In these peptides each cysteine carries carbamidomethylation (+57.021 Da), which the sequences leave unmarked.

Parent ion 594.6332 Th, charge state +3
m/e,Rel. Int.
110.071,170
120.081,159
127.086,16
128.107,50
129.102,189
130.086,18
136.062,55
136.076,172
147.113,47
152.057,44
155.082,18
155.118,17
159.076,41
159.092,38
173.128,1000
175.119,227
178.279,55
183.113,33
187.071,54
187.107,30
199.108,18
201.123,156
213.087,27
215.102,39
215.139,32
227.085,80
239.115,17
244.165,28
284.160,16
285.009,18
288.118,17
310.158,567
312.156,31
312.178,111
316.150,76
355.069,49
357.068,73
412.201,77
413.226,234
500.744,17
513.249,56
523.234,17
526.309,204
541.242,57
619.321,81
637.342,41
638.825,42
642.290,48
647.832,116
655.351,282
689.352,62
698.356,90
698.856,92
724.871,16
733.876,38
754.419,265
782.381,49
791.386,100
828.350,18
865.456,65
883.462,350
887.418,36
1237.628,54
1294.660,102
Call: TVDATGK[Biotin]EVELTHR
How sure: probable
Mods: biotinylation on K7
Precursor error: -0.0 ppm
Explained intensity: 71%
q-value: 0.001
Residues whose order the peaks leave open: T1-V2
Labelled peaks:
m/z 110.071: immonium H
m/z 159.076: TG internal
m/z 173.128: a2
m/z 175.119: y1
m/z 183.113: b2-H2O
m/z 187.071: DA internal
m/z 187.107: VD-CO internal
m/z 201.123: b2
m/z 215.102: VD internal
m/z 215.139: LT internal
m/z 239.115: TH internal
m/z 288.118: DAT internal
m/z 312.178: y2
m/z 316.150: b3
m/z 412.201: GK[Biotin] internal
m/z 413.226: y3
m/z 513.249: TGK[Biotin] internal
m/z 523.234: GK[Biotin]E-H2O internal
m/z 526.309: y4
m/z 541.242: GK[Biotin]E internal
m/z 619.321: y8++
m/z 637.342: y5-H2O
m/z 638.825: y9-H2O++
m/z 642.290: TGK[Biotin]E internal
m/z 647.832: y9++
m/z 655.351: y5
m/z 689.352: y10-H2O++
m/z 698.356: y10++
m/z 698.856: y10++ M+1
m/z 724.871: y11-H2O++
m/z 733.876: y11++
m/z 754.419: y6
m/z 782.381: y12-H2O++
m/z 791.386: y12++
m/z 865.456: y7-H2O
m/z 883.462: y7
m/z 1237.628: y8
m/z 1294.660: y9

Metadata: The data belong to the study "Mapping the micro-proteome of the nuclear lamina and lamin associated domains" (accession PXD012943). Species of origin: Mus musculus. Nuclei isolated, lysed in urea, trypsin digested, biotinylated peptides enriched with anti-biotin antibody (BioSITe), C18 desalted; nanoLC-MS/MS on Orbitrap Fusion Lumos, 95 min gradient, HCD. Proteolytic enzyme: trypsin. Precursors were fragmented using HCD.